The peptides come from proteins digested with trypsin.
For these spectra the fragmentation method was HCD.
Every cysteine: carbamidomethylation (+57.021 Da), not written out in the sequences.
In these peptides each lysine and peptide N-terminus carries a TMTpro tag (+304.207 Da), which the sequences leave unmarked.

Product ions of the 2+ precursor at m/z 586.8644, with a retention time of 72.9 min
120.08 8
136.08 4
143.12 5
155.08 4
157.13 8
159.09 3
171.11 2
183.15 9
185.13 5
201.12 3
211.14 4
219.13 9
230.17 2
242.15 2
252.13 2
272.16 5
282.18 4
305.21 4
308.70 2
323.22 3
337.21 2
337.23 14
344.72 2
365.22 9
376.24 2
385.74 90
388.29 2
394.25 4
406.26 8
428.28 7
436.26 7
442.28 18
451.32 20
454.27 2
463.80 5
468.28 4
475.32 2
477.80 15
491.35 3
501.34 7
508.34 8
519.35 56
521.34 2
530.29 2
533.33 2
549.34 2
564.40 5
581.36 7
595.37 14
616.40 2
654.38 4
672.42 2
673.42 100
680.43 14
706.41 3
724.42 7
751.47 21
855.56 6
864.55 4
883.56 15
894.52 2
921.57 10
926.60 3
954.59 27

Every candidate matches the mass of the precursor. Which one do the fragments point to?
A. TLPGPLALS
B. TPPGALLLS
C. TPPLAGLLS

TLPGPLALS, choice A. b and y ions that find a matching peak: 8 for A, 3 for B and 3 for C.

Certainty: high, 99%
Assignments:
  201.12 y2-H2O
  219.13 y2
  252.13 int. PGP
  272.16 y3-H2O
  282.18 int. PLA
  305.21 intact tag
  365.22 int. LPGP
  406.26 b1
  436.26 int. PGPLA
  491.35 a2
  501.34 b2-H2O
  519.35 b2
  549.34 int. PGPLAL
  616.40 b3
  654.38 y7
  673.42 b4
  855.56 a6
  883.56 b6
  926.60 a7
  954.59 b7